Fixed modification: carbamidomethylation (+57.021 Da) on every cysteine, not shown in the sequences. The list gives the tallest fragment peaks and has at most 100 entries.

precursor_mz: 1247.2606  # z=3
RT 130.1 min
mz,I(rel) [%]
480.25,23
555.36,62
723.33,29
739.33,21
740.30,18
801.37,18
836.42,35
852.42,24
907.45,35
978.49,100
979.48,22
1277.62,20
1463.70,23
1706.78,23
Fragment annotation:
480.25 → y4
723.33 → y6
836.42 → y7
907.45 → y8
978.49 → y9
1277.62 → y12
1463.70 → y14
1706.78 → y17
First choice: SIMGVM[Oxidation]SLGVGQGADVTITAEGADADDAIAAINETMTK
Estimated probability: 30%
Could also be: SIM[Oxidation]GVMSLGVGQGADVTITAEGADADDAIAAINETMTK (30%); other (40%)

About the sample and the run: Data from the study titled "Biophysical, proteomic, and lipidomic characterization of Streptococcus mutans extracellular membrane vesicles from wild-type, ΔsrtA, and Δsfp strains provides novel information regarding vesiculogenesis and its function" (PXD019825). The sample was prepared from Streptococcus mutans serotype C. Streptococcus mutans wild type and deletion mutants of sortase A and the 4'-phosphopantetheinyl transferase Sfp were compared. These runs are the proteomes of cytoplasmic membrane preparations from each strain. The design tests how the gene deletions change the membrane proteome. Conditions of this sample: material: cytoplasmic membrane; medium: Terleckyj defined medium; genotype: sfp deletion. The proteins had been digested by trypsin. Note that the instrument was Q Exactive HF.